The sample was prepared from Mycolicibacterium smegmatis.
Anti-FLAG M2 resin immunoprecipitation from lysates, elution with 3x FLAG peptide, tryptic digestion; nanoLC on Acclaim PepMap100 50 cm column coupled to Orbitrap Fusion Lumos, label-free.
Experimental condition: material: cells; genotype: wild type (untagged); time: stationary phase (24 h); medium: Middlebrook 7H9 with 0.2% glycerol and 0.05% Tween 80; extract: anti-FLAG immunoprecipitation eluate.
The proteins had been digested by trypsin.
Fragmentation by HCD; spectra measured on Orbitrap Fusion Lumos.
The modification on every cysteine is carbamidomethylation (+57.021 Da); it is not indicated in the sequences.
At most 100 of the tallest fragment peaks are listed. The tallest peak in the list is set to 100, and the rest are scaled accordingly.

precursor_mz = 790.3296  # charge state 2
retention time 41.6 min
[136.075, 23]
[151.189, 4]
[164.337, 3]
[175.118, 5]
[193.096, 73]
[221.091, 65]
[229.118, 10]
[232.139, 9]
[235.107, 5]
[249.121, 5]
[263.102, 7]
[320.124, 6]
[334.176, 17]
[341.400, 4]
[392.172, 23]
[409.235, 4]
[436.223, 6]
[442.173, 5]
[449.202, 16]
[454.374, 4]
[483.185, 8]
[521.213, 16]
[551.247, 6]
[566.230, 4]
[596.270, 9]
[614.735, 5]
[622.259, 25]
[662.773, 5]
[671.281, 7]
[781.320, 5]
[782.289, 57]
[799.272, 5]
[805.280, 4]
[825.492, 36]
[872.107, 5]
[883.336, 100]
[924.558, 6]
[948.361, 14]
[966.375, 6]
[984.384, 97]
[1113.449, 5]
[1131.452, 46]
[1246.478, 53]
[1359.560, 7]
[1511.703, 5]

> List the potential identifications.
GYLDFTTCTECGR
Conf.: 99%

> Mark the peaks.
175.12 is y1, 232.14 is y2, 392.17 is y3, 521.21 is y4, 622.26 is y5, 782.29 is y6, 883.34 is y7, 442.17 is y7 2+, 984.38 is y8, 1131.45 is y9, 566.23 is y9 2+, 1246.48 is y10, 1359.56 is y11, 221.09 is b2, 334.18 is b3, 449.20 is b4, 596.27 is b5, 966.38 is y8-H2O, 1113.45 is y9-H2O, 614.74 is y10-H2O 2+, 671.28 is y11-H2O 2+, 193.10 is a2, 781.32 is prec-H2O 2+, 229.12 is internal LD, 235.11 is internal DF-CO, 249.12 is internal FT, 263.10 is internal DF, 136.08 is Imm-Y

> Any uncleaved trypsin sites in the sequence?
No, none.

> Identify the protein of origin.
Iron-sulfur-binding reductase (MSMEI_0673, I7FE09), residues 294 to 306.

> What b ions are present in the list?
b2, b3, b4 and b5.